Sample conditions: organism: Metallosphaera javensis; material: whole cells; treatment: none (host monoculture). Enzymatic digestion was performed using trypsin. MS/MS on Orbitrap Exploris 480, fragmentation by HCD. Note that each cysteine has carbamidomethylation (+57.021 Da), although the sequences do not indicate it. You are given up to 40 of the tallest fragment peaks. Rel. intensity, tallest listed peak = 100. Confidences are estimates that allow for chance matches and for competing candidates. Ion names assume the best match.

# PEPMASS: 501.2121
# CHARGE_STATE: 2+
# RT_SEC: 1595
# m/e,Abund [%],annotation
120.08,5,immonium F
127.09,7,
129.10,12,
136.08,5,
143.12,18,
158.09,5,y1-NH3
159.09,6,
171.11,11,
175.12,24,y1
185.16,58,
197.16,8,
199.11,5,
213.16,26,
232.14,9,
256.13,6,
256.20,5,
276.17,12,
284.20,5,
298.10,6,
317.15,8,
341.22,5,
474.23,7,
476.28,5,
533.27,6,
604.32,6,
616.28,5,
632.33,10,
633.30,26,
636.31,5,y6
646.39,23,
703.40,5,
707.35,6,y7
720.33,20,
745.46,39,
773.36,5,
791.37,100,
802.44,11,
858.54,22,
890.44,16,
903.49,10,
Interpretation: M[Oxidation]M[Oxidation]AFAGADR, 90%
Formula: C40H64N12O14S2
Cleavages seen: 3 of 8